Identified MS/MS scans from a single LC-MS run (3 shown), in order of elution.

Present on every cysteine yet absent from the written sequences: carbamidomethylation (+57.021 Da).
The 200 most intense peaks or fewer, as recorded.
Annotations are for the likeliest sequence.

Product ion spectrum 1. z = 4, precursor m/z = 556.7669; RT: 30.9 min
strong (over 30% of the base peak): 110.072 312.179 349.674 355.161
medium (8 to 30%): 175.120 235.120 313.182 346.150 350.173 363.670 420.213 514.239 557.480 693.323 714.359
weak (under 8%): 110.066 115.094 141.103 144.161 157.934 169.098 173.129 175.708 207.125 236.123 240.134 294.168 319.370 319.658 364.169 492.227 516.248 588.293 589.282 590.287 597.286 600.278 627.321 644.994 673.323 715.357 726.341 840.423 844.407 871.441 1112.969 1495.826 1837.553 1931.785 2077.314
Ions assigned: 175.120 y1, 312.179 y2, 514.239 y4, 627.321 y5, 714.359 y6, 516.248 y9^2+, 693.323 y13^2+, 235.120 b2, 492.227 b4, 589.282 b5, 726.341 b6, 363.670 b6^2+, 420.213 b7^2+, 597.286 b11^2+, 294.168 y2-18, 600.278 y11-18^2+, 346.150 b3-18, 355.161 b6-17^2+, 588.293 b11-18^2+, 207.125 a2, 141.103 int. PA-28, 169.098 int. PA, 240.134 int. PAA, 110.072 immonium H, 236.123 b2 isotope, 313.182 y2 isotope, 364.169 b6^2+ isotope, 715.357 y6 isotope
ID: HPEQPHLPAADSTESLSDHR
Conf.: high, 99%
Other candidates: none
Error: +3.6 ppm
Cleavages seen: 11 of 19
Neutral mass: 2223.038 Da

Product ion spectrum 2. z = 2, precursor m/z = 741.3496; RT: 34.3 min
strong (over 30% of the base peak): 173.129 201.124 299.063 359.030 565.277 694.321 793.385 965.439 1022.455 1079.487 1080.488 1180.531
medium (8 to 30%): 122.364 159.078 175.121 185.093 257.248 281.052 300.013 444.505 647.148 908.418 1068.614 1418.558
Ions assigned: 175.121 y1, 565.277 y4, 694.321 y5, 793.385 y6, 908.418 y7, 965.439 y8, 1022.455 y9, 1079.487 y10, 1180.531 y11, 201.124 b2, 173.129 a2, 159.078 int. TG, 1080.488 y10 isotope
ID: SLTTGGGDVENFER
Conf.: high, 99%
Other candidates: none
Error: +3.5 ppm
Cleavages seen: 10 of 13
Neutral mass: 1480.685 Da

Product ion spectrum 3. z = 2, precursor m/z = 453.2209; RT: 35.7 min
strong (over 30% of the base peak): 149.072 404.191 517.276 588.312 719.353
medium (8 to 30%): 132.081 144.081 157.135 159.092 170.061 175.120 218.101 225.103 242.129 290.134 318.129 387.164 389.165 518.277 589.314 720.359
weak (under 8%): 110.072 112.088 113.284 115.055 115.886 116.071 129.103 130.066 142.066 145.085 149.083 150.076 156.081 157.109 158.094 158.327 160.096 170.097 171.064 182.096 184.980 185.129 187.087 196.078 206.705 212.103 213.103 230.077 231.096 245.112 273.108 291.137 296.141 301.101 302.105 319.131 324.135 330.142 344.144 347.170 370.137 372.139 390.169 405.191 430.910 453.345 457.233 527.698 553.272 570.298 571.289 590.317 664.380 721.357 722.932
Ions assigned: 175.120 y1, 347.170 y3, 404.191 y4, 517.276 y5, 588.312 y6, 719.353 y7, 318.129 b2, 389.165 b3, 157.109 y1-18, 158.094 y1-17, 330.142 y3-17, 387.164 y4-17, 570.298 y6-18, 571.289 y6-17, 290.134 a2, 157.135 int. AI-28, 185.129 int. AI, 230.077 int. GGD, 112.088 immonium R-17, 159.092 immonium W, 160.096 immonium W isotope, 291.137 a2 isotope, 319.131 b2 isotope, 390.169 b3 isotope, 405.191 y4 isotope, 518.277 y5 isotope, 589.314 y6 isotope, 590.317 y6 2nd isotope, 720.359 y7 isotope, 721.357 y7 2nd isotope
ID: WMAIGGDR
Conf.: high, 99%
Other candidates: none
Error: +5.2 ppm
Cleavages seen: 6 of 7
Neutral mass: 904.427 Da

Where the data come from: This sample is of Homo sapiens origin. Fragmentation | HCD.